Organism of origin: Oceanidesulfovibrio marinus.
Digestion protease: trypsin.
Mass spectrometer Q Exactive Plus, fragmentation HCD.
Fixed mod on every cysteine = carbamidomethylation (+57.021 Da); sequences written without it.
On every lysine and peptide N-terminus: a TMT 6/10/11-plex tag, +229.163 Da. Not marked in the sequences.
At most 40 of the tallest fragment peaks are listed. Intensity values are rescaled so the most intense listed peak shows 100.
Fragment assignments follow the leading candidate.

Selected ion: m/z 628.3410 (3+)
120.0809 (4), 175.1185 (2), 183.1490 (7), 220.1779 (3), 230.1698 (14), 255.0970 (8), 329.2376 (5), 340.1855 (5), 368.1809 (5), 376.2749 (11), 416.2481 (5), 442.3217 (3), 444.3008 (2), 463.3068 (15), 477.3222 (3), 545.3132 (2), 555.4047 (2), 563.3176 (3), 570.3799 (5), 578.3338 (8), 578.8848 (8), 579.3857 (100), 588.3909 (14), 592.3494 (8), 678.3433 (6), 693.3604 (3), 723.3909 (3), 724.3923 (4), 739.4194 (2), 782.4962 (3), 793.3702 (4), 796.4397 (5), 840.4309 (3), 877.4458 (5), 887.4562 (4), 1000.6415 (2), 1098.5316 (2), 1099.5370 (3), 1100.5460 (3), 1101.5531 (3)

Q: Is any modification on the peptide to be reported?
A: No reportable modification.

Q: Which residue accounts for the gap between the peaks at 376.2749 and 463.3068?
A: Gap: 87.0319 | Match: serine (S) | Residue mass: 87.0320

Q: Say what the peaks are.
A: {"376.2749": "y1 +K", "463.3068": "y2 +S", "592.3494": "y3 +E", "739.4194": "y4 +F", "796.4397": "y5 +G", "545.3132": "b3 +TVD", "877.4458": "b7", "120.0809": "Imm-F", "230.1698": "cleaved tag"}

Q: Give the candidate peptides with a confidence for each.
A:
- TVDTSSGPLGFESK (probable, 90%)

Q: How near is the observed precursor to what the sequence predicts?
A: The calculated value is m/z 628.3436, and the resulting error is -4.1 ppm.

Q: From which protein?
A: Aminopeptidase P family protein (E8L03_18270, A0ABX6NJI9), residues 100 to 113 (not unique: other genes encoding it, 1).